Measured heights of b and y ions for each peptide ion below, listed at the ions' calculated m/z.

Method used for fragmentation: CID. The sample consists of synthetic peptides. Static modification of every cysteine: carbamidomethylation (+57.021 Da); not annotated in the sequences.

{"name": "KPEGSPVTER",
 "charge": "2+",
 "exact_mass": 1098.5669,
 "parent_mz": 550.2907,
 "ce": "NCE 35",
 "masses": [175.12, 226.15, 301.17, 304.16, 348.19, 355.20, 373.20, 398.71, 405.21, 412.22, 437.72, 463.23, 486.24, 499.25, 504.28, 596.30, 601.33, 688.36, 695.37, 745.38, 796.42, 874.43, 925.46, 971.48],
 "heights": [13, 19, 3, 2, 1, 6, 1, 1, 4, 4, 2, 2, 100, 9, 4, 1, 28, 6, 4, 48, 3, 53, 23, 73],
 "label": ["y1", "b2", "y5 2+", "y2", "b7 2+", "b3", "y7 2+", "b8 2+", "y3", "b4", "y8 2+", "b9 2+", "y9 2+", "b5", "y4", "b6", "y5", "y6", "b7", "y7", "b8", "y8", "b9", "y9"]}

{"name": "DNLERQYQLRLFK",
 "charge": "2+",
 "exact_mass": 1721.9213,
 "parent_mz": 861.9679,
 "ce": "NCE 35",
 "masses": [294.18, 343.16, 407.27, 460.22, 472.20, 484.29, 524.25, 548.32, 563.37, 626.37, 628.30, 658.84, 676.45, 715.38, 747.43, 756.36, 788.92, 804.45, 804.51, 919.43, 967.57, 1047.49, 1095.63, 1160.57, 1251.73, 1316.67, 1429.75, 1493.86, 1576.82],
 "heights": [1, 1, 1, 1, 1, 1, 1, 1, 2, 15, 3, 14, 3, 5, 4, 2, 15, 100, 100, 2, 5, 3, 4, 3, 1, 1, 1, 1, 1],
 "label": ["y2", "b3", "y3", "b7 2+", "b4", "y7 2+", "b8 2+", "y8 2+", "y4", "y9 2+", "b5", "b10 2+", "y5", "b11 2+", "y11 2+", "b6", "b12 2+", "y12 2+", "y6", "b7", "y7", "b8", "y8", "b9", "y9", "b10", "b11", "y11", "b12"]}

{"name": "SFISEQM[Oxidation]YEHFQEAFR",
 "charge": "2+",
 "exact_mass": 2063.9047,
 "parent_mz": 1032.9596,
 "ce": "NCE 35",
 "masses": [322.19, 348.19, 393.22, 435.22, 522.27, 532.25, 564.27, 634.77, 650.33, 687.30, 692.33, 708.30, 751.33, 772.33, 797.39, 815.85, 839.36, 859.37, 872.37, 915.91, 934.45, 989.44, 1002.42, 1063.50, 1131.47, 1226.56, 1268.53, 1373.59, 1415.59, 1501.65, 1543.65, 1630.70, 1672.69, 1717.73, 1743.73, 1890.80],
 "heights": [1, 1, 25, 2, 16, 10, 2, 3, 53, 8, 5, 9, 5, 12, 77, 12, 6, 67, 4, 19, 100, 47, 32, 43, 6, 54, 32, 25, 44, 9, 14, 2, 20, 7, 4, 15],
 "label": ["y2", "b3", "y3", "b4", "y4", "y8 2+", "b5", "b10 2+", "y5", "y10 2+", "b6", "b11 2+", "y11 2+", "b12 2+", "y6", "y12 2+", "b7", "y13 2+", "b14 2+", "y14 2+", "y7", "y15 2+", "b8", "y8", "b9", "y9", "b10", "y10", "b11", "y11", "b12", "y12", "b13", "y13", "b14", "b15"]}

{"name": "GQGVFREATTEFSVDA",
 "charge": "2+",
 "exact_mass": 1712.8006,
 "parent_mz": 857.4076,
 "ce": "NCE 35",
 "masses": [243.11, 304.15, 342.18, 391.18, 423.22, 473.74, 489.25, 524.26, 538.25, 588.79, 613.29, 645.35, 662.32, 667.29, 686.82, 705.84, 736.36, 755.37, 764.87, 768.34, 774.39, 812.88, 845.43, 869.39, 940.43, 946.47, 1047.52, 1069.47, 1176.56, 1225.57, 1323.63, 1372.64, 1410.66, 1471.71, 1509.73, 1528.73],
 "heights": [1, 2, 1, 5, 1, 1, 1, 1, 13, 4, 1, 7, 13, 10, 2, 13, 1, 30, 3, 15, 6, 100, 13, 2, 2, 21, 26, 2, 36, 3, 31, 5, 8, 1, 1, 1],
 "label": ["b3", "y3", "b4", "y4", "b8 2+", "b9 2+", "b5", "b10 2+", "y5", "b11 2+", "y11 2+", "b6", "b12 2+", "y6", "y12 2+", "b13 2+", "y13 2+", "b14 2+", "y14 2+", "y7", "b7", "b15 2+", "b8", "y8", "y9", "b9", "b10", "y10", "b11", "y11", "b12", "y12", "b13", "y13", "b14", "y14"]}

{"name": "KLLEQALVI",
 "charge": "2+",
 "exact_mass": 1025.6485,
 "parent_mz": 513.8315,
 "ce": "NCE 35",
 "masses": [231.17, 242.19, 306.69, 342.21, 344.25, 355.27, 398.75, 415.29, 448.28, 484.31, 543.35, 612.37, 672.39, 683.41, 785.48, 796.49, 895.56, 898.56],
 "heights": [16, 1, 1, 1, 2, 3, 13, 2, 100, 6, 2, 3, 2, 4, 1, 42, 60, 1],
 "label": ["y2", "b2", "b5 2+", "b6 2+", "y3", "b3", "b7 2+", "y4", "b8 2+", "b4", "y5", "b5", "y6", "b6", "y7", "b7", "b8", "y8"]}

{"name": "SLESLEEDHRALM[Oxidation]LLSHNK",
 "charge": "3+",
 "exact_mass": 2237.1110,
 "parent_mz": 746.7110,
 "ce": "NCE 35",
 "masses": [243.13, 261.16, 330.17, 356.21, 398.21, 417.20, 485.25, 486.27, 530.28, 598.33, 598.78, 599.84, 634.30, 659.32, 668.37, 690.84, 711.41, 725.88, 764.36, 788.37, 790.40, 820.90, 854.93, 858.45, 877.44, 903.39, 911.47, 920.96, 954.98, 971.53, 1019.50, 1040.45, 1042.57, 1046.51, 1076.05, 1196.55, 1198.67, 1267.59, 1335.73, 1380.68, 1527.71, 1579.80],
 "heights": [3, 4, 5, 2, 3, 4, 11, 4, 4, 10, 10, 11, 13, 18, 61, 19, 32, 99, 12, 5, 32, 11, 62, 11, 18, 8, 43, 5, 87, 4, 100, 4, 6, 11, 2, 1, 1, 1, 1, 5, 1, 1],
 "label": ["y4 2+", "y2", "b3", "y6 2+", "y3", "b4", "y4", "y8 2+", "b5", "y5", "b10 2+", "y10 2+", "b11 2+", "b6", "y11 2+", "b12 2+", "y6", "y12 2+", "b13 2+", "b7", "y13 2+", "b14 2+", "y14 2+", "y7", "b15 2+", "b8", "y15 2+", "b16 2+", "y16 2+", "y8", "y17 2+", "b9", "y9", "b18 2+", "y18 2+", "b10", "y10", "b11", "y11", "b12", "b13", "y13"]}

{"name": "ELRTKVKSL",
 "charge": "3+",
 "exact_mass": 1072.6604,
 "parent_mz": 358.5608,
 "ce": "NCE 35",
 "masses": [132.10, 174.12, 200.12, 219.13, 223.65, 243.13, 287.70, 314.69, 364.23, 399.24, 416.27, 428.27, 446.30, 471.79, 472.82, 500.28, 574.39, 628.38, 675.44, 727.45, 831.54],
 "heights": [5, 1, 1, 6, 8, 4, 2, 9, 1, 1, 10, 26, 18, 100, 40, 1, 1, 1, 1, 1, 1],
 "label": ["y1", "y3 2+", "b3 2+", "y2", "y4 2+", "b2", "y5 2+", "b5 2+", "b6 2+", "b3", "y7 2+", "b7 2+", "y4", "b8 2+", "y8 2+", "b4", "y5", "b5", "y6", "b6", "y7"]}

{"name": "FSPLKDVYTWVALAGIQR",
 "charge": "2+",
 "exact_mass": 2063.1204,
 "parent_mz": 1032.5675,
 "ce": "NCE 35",
 "masses": [303.18, 332.16, 416.26, 445.24, 473.28, 507.30, 526.28, 544.32, 573.34, 619.32, 639.35, 657.40, 688.37, 704.37, 728.44, 746.40, 787.43, 796.43, 810.45, 824.94, 827.51, 866.99, 881.48, 915.52, 945.51, 950.50, 959.03, 1013.59, 1051.55, 1114.64, 1237.63, 1277.70, 1336.69, 1376.77, 1407.73, 1491.80, 1520.81, 1591.85, 1619.89, 1648.87, 1732.97, 1761.96, 1830.03, 1890.02, 1917.06],
 "heights": [2, 1, 3, 5, 23, 1, 1, 22, 3, 1, 1, 25, 8, 1, 54, 1, 26, 2, 21, 1, 40, 2, 1, 100, 2, 23, 9, 44, 8, 57, 15, 84, 21, 32, 14, 69, 14, 17, 12, 3, 2, 2, 1, 3, 1],
 "label": ["y2", "b3", "y3", "b4", "y4", "y9 2+", "b9 2+", "y5", "b5", "b10 2+", "y11 2+", "y6", "b6", "b12 2+", "y7", "y13 2+", "b7", "b14 2+", "y14 2+", "b15 2+", "y8", "y15 2+", "b16 2+", "y16 2+", "b17 2+", "b8", "y17 2+", "y9", "b9", "y10", "b10", "y11", "b11", "y12", "b12", "y13", "b13", "b14", "y14", "b15", "y15", "b16", "y16", "b17", "y17"]}

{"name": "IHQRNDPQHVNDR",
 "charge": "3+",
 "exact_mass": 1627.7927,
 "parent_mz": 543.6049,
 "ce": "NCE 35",
 "masses": [175.12, 190.11, 251.15, 290.15, 320.66, 379.21, 382.69, 384.69, 404.19, 431.22, 433.22, 490.73, 495.25, 503.26, 535.31, 563.78, 613.31, 640.32, 649.35, 670.33, 689.83, 727.85, 764.38, 865.43, 989.49, 1094.50],
 "heights": [9, 3, 10, 2, 2, 2, 25, 4, 9, 10, 100, 13, 29, 10, 33, 4, 7, 29, 4, 4, 49, 9, 99, 30, 6, 1],
 "label": ["y1", "b3 2+", "b2", "y2", "y5 2+", "b3", "b6 2+", "y6 2+", "y3", "b7 2+", "y7 2+", "y8 2+", "b8 2+", "y4", "b4", "b9 2+", "b10 2+", "y5", "b5", "b11 2+", "y11 2+", "b12 2+", "b6", "y7", "b8", "y9"]}

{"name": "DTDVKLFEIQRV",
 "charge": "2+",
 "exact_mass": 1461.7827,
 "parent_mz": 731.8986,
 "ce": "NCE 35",
 "masses": [217.08, 274.19, 332.11, 396.22, 402.25, 410.22, 431.18, 452.77, 515.33, 516.81, 531.28, 559.27, 566.35, 595.31, 623.86, 644.37, 672.36, 673.36, 674.39, 791.44, 819.42, 904.53, 948.47, 1032.62, 1061.55, 1131.69, 1189.61, 1246.72, 1345.71],
 "heights": [1, 3, 24, 1, 9, 1, 15, 1, 23, 24, 1, 3, 59, 1, 11, 34, 27, 38, 62, 90, 9, 100, 7, 47, 4, 3, 3, 2, 1],
 "label": ["b2", "y2", "b3", "y6 2+", "y3", "b7 2+", "b4", "y7 2+", "y4", "y8 2+", "b9 2+", "b5", "y9 2+", "b10 2+", "y10 2+", "y5", "b6", "b11 2+", "y11 2+", "y6", "b7", "y7", "b8", "y8", "b9", "y9", "b10", "y10", "b11"]}

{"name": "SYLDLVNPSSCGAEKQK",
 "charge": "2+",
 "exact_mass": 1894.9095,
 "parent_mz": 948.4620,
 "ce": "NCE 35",
 "masses": [275.17, 364.19, 403.27, 454.22, 479.21, 532.31, 546.26, 592.30, 603.28, 603.35, 652.82, 660.37, 691.37, 709.36, 766.87, 805.41, 811.38, 820.40, 823.41, 875.41, 902.46, 904.95, 907.43, 989.49, 994.46, 1076.53, 1091.52, 1205.56, 1236.56, 1293.58, 1304.63, 1364.62, 1417.71, 1493.66, 1532.74, 1621.75, 1645.82, 1749.81],
 "heights": [2, 3, 4, 1, 8, 5, 5, 13, 9, 9, 3, 6, 12, 17, 7, 7, 1, 9, 14, 2, 4, 6, 10, 1, 8, 1, 100, 86, 1, 1, 24, 2, 5, 4, 3, 2, 1, 2],
 "label": ["y2", "b3", "y3", "y8 2+", "b4", "y4", "y10 2+", "b5", "y11 2+", "y5", "y12 2+", "y6", "b6", "y13 2+", "y14 2+", "b7", "b15 2+", "y7", "y15 2+", "b16 2+", "b8", "y16 2+", "y8", "b9", "y9", "b10", "y10", "y11", "b11", "b12", "y12", "b13", "y13", "b14", "y14", "b15", "y15", "b16"]}

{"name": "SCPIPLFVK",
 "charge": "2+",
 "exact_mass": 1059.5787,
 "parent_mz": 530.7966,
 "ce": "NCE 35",
 "masses": [246.18, 248.07, 302.20, 345.12, 393.25, 407.27, 458.21, 487.28, 506.33, 555.26, 603.39, 668.34, 716.47, 813.52, 815.41, 914.48],
 "heights": [1, 30, 2, 1, 1, 8, 11, 4, 4, 2, 6, 1, 2, 100, 9, 4],
 "label": ["y2", "b2", "y5 2+", "b3", "y3", "y7 2+", "b4", "y8 2+", "y4", "b5", "y5", "b6", "y6", "y7", "b7", "b8"]}

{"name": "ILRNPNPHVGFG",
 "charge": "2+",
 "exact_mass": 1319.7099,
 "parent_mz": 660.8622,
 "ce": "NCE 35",
 "masses": [223.11, 227.18, 280.13, 307.16, 354.71, 379.20, 383.28, 403.24, 469.73, 471.77, 497.32, 516.26, 521.30, 547.78, 549.81, 594.37, 613.31, 623.35, 708.42, 727.35, 805.47, 824.40, 938.45, 942.53, 1041.60, 1094.55, 1098.62, 1207.63],
 "heights": [3, 1, 4, 2, 3, 5, 3, 20, 4, 35, 16, 10, 100, 10, 38, 3, 19, 60, 17, 1, 3, 11, 3, 17, 2, 3, 1, 1],
 "label": ["y2", "b2", "y3", "y6 2+", "b6 2+", "y4", "b3", "b7 2+", "y9 2+", "b8 2+", "b4", "y5", "b9 2+", "y10 2+", "b10 2+", "b5", "y6", "b11 2+", "b6", "y7", "b7", "y8", "y9", "b8", "b9", "y10", "b10", "y11"]}

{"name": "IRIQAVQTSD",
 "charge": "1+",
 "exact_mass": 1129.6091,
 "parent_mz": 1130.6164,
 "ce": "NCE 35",
 "masses": [322.12, 383.28, 450.18, 511.34, 549.25, 582.37, 620.29, 681.44, 748.35, 809.50, 861.43, 910.55, 997.58, 1017.53],
 "heights": [1, 6, 3, 12, 3, 13, 2, 18, 3, 24, 4, 16, 100, 11],
 "label": ["y3", "b3", "y4", "b4", "y5", "b5", "y6", "b6", "y7", "b7", "y8", "b8", "b9", "y9"]}